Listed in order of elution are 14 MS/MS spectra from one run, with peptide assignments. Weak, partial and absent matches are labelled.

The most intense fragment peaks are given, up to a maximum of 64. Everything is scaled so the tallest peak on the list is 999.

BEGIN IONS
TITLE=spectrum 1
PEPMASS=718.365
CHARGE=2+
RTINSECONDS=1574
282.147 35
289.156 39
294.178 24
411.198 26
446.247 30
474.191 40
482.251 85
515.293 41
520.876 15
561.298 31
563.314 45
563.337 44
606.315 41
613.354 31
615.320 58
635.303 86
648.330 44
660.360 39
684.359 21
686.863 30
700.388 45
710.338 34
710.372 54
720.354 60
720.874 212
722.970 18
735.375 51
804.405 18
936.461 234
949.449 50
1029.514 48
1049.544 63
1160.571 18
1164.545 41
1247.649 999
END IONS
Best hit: STPTITTVSQSGEK
Estimated confidence: 85%
Lower-ranked matches: nothing close
Fragment annotation:
- 613.354: internal PTITTV
- 615.320: y12-H2O^2
- 635.303: y6
- 684.359: b7-H2O
- 936.461: y9
- 1049.544: y10
- 1160.571: b12
- 1247.649: y12

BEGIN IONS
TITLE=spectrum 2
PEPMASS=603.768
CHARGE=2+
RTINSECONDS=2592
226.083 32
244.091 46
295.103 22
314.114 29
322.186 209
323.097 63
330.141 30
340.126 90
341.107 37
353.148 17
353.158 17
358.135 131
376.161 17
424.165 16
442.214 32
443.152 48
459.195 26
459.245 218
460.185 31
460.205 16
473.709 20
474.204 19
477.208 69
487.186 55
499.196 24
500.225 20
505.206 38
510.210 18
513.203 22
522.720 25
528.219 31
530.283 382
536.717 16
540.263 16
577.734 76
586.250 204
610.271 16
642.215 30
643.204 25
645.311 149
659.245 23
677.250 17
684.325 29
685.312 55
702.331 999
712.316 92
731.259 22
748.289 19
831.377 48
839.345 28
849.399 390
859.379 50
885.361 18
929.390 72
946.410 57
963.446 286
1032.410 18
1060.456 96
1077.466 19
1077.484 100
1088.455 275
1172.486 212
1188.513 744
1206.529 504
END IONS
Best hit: ENNFGDAHFR
Estimated confidence: 99%
Lower-ranked matches: nothing close
Fragment annotation:
- 226.083: b2-H2O
- 244.091: b2
- 322.186: y2
- 330.141: a3
- 340.126: b3-H2O
- 341.107: b3-NH3
- 358.135: b3
- 376.161: internal NNF
- 442.214: y3-NH3
- 459.245: y3
- 473.709: y8-NH3^2
- 477.208: a4
- 487.186: b4-H2O
- 505.206: b4
- 530.283: y4
- 645.311: y5
- 659.245: b6-H2O
- 677.250: b6
- 684.325: y6-H2O
- 685.312: y6-NH3
- 702.331: y6
- 731.259: b7-NH3
- 748.289: b7
- 831.377: y7-H2O
- 849.399: y7
- 946.410: y8-NH3
- 963.446: y8
- 1032.410: b9
- 1060.456: y9-NH3
- 1077.484: y9
- 1206.529: precursor

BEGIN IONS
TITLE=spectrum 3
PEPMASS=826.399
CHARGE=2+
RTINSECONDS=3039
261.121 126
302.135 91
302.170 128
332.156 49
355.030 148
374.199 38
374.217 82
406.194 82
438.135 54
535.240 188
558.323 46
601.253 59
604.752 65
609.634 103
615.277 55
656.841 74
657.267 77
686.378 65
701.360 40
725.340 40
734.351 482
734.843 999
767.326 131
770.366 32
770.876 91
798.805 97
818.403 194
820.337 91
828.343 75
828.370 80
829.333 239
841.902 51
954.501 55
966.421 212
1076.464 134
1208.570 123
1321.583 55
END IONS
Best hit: LAPYLQQATMESN[Deamidated]GK
Estimated confidence: 75%
Lower-ranked matches: nothing close
Fragment annotation:
- 302.135: y3-NH3
- 406.194: y4
- 535.240: y5
- 558.323: b5
- 686.378: b6
- 701.360: internal PYLQQA
- 725.340: y13-H2O^2
- 734.351: y13^2
- 767.326: y7
- 820.337: y8-H2O
- 966.421: y9
- 1076.464: y10-H2O

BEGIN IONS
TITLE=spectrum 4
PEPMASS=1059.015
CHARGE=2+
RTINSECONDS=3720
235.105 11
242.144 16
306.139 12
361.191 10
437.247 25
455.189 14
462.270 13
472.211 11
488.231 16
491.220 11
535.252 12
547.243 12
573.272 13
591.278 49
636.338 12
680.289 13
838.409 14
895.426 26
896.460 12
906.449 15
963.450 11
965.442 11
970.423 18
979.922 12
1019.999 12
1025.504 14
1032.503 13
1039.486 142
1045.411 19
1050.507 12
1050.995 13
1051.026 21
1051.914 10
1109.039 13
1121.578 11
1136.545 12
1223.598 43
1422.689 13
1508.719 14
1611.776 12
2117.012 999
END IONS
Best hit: TGFTTTN[Deamidated]GIALSGGSENAYVR
Estimated confidence: 85%
Lower-ranked matches: nothing close
Fragment annotation:
- 306.139: b3
- 437.247: y3
- 591.278: b6-H2O
- 838.409: y7
- 895.426: y8
- 906.449: y18^2
- 965.442: b10
- 1039.486: y10
- 1050.507: precursor-NH3^2
- 1223.598: y12
- 1508.719: y15
- 2117.012: precursor

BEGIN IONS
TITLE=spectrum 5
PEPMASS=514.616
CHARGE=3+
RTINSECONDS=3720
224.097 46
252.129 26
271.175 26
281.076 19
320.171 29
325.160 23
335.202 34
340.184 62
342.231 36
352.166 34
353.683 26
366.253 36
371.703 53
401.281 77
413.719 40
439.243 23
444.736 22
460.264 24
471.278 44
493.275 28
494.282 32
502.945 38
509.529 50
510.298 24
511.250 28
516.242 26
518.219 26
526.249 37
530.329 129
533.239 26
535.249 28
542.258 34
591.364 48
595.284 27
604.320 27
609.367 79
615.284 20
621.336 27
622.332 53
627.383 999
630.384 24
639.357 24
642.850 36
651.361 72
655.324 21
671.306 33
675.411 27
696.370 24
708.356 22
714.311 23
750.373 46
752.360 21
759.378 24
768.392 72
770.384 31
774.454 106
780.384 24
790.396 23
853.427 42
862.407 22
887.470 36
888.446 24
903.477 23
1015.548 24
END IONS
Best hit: EKLGT[Dehydrated]QEFPEILR
Estimated confidence: 65%
Lower-ranked matches: E[Dehydrated]KLGTQEFPEILR [20%]
The fragments leave the site open.
Fragment annotation for the leading candidate:
- 271.175: y2-NH3
- 320.171: b6^2
- 340.184: internal PEI
- 401.281: y3
- 493.275: b5-H2O
- 530.329: y4
- 609.367: y5-H2O
- 621.336: b6-H2O
- 627.383: y5
- 639.357: b6
- 642.850: y11^2
- 750.373: b7-H2O
- 768.392: b7
- 774.454: y6
- 903.477: y7

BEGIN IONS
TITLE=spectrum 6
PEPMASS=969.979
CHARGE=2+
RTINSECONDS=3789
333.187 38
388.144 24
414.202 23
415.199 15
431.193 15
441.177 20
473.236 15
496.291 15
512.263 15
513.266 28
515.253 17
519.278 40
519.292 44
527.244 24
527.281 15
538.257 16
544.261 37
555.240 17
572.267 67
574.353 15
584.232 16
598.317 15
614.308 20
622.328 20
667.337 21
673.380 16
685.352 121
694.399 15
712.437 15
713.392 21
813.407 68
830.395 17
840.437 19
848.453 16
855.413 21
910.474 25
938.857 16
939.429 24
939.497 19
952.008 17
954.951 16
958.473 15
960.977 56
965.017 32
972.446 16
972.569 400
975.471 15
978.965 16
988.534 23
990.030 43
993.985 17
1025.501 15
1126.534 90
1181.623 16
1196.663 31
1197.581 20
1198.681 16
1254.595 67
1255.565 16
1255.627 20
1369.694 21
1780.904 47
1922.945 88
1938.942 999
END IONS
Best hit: ASN[Deamidated]GQIIGASEVYESVSAR
Estimated confidence: 75%
Lower-ranked matches: ASNGQ[Deamidated]IIGASEVYESVSAR [5%]
The fragments leave the site open.
Fragment annotation for the leading candidate:
- 333.187: y3
- 388.144: internal SN[Deamidated]GQ
- 441.177: b5-H2O
- 519.292: y5
- 555.240: b6-NH3
- 572.267: b6
- 667.337: b7-H2O
- 685.352: b7
- 813.407: b9
- 910.474: y8
- 960.977: precursor-H2O^2
- 1126.534: y10
- 1197.581: y11
- 1254.595: y12
- 1780.904: y17
- 1938.942: precursor

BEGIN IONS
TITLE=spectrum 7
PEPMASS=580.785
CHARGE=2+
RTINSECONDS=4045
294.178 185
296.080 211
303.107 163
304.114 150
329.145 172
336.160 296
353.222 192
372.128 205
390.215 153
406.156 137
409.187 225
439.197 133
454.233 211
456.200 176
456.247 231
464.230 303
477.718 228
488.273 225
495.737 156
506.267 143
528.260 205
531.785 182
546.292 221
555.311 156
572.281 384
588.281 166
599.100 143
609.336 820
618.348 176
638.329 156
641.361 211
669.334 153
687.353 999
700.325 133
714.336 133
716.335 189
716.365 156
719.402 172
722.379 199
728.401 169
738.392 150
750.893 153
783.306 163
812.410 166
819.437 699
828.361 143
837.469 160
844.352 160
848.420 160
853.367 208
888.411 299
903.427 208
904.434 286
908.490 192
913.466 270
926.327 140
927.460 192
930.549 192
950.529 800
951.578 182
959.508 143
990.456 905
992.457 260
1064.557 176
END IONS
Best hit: GLSSEVM[Oxidation]FFK
Estimated confidence: 30%
Lower-ranked matches: SKNNQYSYR as its M+1 isotope [15%]
The fragments do not clearly separate these candidates.
Fragment annotation for the leading candidate:
- 294.178: y2
- 495.737: y8^2
- 572.281: precursor-NH3^2
- 588.281: y4
- 687.353: y5
- 903.427: y7
- 990.456: y8

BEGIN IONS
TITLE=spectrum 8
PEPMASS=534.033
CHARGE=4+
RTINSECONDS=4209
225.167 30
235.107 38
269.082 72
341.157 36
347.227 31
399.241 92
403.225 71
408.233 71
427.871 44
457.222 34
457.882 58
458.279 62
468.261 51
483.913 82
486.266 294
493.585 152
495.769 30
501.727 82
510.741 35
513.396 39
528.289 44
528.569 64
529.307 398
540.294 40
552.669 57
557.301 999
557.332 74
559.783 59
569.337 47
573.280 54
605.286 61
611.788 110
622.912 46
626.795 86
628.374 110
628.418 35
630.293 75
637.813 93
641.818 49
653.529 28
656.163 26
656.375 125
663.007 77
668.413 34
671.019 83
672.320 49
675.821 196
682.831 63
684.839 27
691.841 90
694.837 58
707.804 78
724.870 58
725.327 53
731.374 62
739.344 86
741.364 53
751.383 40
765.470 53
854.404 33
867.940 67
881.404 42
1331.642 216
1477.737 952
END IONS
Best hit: RLESAVPVEVYSPVFFKK with a calcium ion in place of two protons (+37.947 Da); the site is not settled
Estimated confidence: 90%
Lower-ranked matches: nothing close
Fragment annotation:
- 399.241: b3
- 427.871: y10^3
- 468.261: b4-H2O
- 486.266: b4
- 501.727: b9-NH3^2
- 529.307: a5
- 557.301: b5
- 559.783: b10^2
- 569.337: y4
- 628.374: a6
- 656.375: b6
- 663.007: b17^3
- 668.413: y5
- 675.821: b12-H2O^2
- 684.839: b12^2
- 765.470: y6
- 867.940: y15^2
- 1477.737: y12

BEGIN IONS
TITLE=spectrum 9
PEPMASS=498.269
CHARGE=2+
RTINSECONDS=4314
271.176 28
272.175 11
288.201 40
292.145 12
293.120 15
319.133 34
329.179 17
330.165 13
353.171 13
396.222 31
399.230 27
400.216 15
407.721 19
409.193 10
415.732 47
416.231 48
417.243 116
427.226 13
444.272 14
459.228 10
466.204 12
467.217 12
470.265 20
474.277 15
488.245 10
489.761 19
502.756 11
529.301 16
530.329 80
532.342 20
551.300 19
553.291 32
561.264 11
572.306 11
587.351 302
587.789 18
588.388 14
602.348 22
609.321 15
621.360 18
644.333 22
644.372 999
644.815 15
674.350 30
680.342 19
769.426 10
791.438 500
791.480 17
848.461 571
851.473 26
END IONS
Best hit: FGFGGIELR
Estimated confidence: 99%
Lower-ranked matches: nothing close
Fragment annotation:
- 271.176: y2-NH3
- 288.201: y2
- 396.222: y7^2
- 399.230: y3-H2O
- 400.216: y3-NH3
- 415.732: y8-H2O^2
- 416.231: y8-H2O^2 isotope
- 417.243: y3
- 466.204: b5
- 489.761: precursor-NH3^2
- 530.329: y4
- 587.351: y5
- 644.372: y6
- 791.438: y7
- 848.461: y8

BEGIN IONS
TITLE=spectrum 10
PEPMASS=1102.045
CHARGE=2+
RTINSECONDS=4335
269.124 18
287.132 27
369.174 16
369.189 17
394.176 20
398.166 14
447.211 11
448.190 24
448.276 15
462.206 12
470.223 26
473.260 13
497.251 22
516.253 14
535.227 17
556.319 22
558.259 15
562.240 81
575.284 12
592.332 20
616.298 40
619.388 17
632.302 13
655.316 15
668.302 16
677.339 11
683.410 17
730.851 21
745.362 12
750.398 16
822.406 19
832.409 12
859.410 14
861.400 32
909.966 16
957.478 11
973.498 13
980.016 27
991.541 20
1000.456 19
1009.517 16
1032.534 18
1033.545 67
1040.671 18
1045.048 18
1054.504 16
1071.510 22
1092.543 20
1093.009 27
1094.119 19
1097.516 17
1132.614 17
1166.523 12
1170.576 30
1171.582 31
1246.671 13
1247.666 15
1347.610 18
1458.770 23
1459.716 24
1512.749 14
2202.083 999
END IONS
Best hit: NATVETGANVNVPLFINEGDK as its M+1 isotope
Estimated confidence: 60%
Lower-ranked matches: NATVETGANVN[Deamidated]VPLFINEGDK [5%]
Fragment annotation for the leading candidate:
- 269.124: b3-H2O
- 287.132: b3
- 369.174: b4-NH3
- 562.240: y5
- 616.298: b6
- 655.316: b7-H2O
- 822.406: y7
- 957.478: b10
- 1032.534: y9
- 1033.545: y9 isotope
- 1071.510: b11
- 1092.543: precursor-H2O^2
- 1170.576: b12
- 1171.582: b12 isotope
- 1458.770: y13
- 1512.749: y14-NH3

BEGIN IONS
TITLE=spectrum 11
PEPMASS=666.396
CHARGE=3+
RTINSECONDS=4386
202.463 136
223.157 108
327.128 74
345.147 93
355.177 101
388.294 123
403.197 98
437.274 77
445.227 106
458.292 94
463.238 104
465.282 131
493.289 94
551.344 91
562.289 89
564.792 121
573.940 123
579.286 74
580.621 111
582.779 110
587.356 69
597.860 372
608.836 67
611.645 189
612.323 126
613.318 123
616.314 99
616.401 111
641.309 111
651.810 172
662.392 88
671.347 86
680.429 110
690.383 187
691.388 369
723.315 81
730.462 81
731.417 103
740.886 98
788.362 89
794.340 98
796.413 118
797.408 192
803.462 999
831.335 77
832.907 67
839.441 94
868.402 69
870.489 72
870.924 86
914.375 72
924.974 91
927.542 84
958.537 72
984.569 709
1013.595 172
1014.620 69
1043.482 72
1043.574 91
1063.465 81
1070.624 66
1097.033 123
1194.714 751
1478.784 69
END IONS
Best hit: KIIN[Deamidated]GYIPIGPVDLDLKK
Estimated confidence: 85%
Lower-ranked matches: nothing close
Fragment annotation:
- 388.294: y3
- 597.860: y11^2
- 616.401: y5
- 690.383: b6
- 691.388: b13^2
- 731.417: y6
- 803.462: b7
- 927.542: y8
- 984.569: y9
- 1013.595: b9
- 1070.624: b10
- 1194.714: y11

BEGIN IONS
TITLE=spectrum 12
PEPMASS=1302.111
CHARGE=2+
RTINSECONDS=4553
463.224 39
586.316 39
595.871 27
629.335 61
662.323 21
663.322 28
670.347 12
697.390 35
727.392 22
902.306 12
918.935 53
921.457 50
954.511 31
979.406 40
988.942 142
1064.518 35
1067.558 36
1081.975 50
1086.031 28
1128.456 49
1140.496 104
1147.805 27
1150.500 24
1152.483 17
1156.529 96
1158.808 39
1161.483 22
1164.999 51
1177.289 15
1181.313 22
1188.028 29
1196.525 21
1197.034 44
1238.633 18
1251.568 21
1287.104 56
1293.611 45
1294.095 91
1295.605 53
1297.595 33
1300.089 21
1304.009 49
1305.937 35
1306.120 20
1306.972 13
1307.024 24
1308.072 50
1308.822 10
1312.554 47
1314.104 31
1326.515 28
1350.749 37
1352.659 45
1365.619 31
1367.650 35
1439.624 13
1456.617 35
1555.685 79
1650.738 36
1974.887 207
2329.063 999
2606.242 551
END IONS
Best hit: IVIDGMPINNGNNTNDGTTAQSSGGR
Estimated confidence: 90%
Lower-ranked matches: nothing close
Fragment annotation:
- 463.224: y5
- 629.335: b6
- 662.323: y7
- 921.457: y10
- 1067.558: b10
- 1081.975: y22^2
- 1150.500: y12
- 1238.633: b12
- 1251.568: y13
- 1293.611: precursor-NH3^2
- 1352.659: b13
- 1365.619: y14
- 1650.738: y17
- 1974.887: y20

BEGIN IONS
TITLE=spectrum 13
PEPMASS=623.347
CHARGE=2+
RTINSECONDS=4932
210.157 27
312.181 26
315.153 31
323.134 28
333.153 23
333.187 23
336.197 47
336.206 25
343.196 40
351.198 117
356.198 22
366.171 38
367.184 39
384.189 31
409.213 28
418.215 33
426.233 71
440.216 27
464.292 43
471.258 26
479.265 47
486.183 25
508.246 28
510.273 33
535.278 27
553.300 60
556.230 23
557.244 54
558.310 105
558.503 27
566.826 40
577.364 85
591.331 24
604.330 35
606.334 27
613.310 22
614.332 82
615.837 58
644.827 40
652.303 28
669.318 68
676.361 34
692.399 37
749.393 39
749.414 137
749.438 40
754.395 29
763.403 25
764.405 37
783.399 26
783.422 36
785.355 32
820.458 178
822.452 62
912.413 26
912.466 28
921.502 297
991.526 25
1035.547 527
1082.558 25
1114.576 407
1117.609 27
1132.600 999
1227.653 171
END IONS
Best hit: LPNTAGDILFGK
Estimated confidence: 99%
Lower-ranked matches: nothing close
Fragment annotation:
- 351.198: y3
- 384.189: internal PNTA
- 409.213: b4-NH3
- 426.233: b4
- 464.292: y4
- 479.265: b5-H2O
- 577.364: y5
- 614.332: precursor-H2O^2
- 652.303: b7-NH3
- 669.318: b7
- 692.399: y6
- 749.414: y7
- 764.405: b8-H2O
- 820.458: y8
- 921.502: y9
- 1035.547: y10
- 1082.558: b11-NH3
- 1114.576: y11-H2O
- 1132.600: y11

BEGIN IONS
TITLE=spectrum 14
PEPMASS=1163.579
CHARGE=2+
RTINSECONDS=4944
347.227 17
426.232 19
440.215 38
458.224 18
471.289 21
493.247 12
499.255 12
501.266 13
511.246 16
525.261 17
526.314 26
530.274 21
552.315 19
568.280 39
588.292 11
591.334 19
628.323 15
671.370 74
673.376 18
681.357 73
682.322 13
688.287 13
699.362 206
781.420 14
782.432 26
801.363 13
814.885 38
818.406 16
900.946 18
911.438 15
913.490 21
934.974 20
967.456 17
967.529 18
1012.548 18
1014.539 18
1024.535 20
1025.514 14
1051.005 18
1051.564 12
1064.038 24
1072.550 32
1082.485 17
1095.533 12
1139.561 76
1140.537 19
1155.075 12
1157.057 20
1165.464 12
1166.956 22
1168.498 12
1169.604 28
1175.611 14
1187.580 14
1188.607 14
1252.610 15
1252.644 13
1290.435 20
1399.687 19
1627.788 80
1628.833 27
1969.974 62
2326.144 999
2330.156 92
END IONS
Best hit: EAGVTAGLPDYIN[Deamidated]GWGFMVVTK
Estimated confidence: 80%
Lower-ranked matches: nothing close
Fragment annotation:
- 347.227: y3
- 440.215: b5-H2O
- 458.224: b5
- 511.246: b6-H2O
- 568.280: b7-H2O
- 671.370: a8
- 681.357: b8-H2O
- 699.362: b8
- 781.420: y7
- 911.438: b10
- 934.974: y17^2
- 1024.535: y9
- 1139.561: y10
- 1155.075: precursor-NH3^2
- 1169.604: b12-H2O
- 1187.580: b12
- 1252.644: y11
- 1627.788: y14
- 1969.974: y18
- 2326.144: precursor

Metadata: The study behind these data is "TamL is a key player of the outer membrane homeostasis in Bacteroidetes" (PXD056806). The sample derives from Flavobacterium johnsoniae. The sample: medium: CYE medium. Proteins were subjected to digestion with trypsin. Data were collected on timsTOF Pro.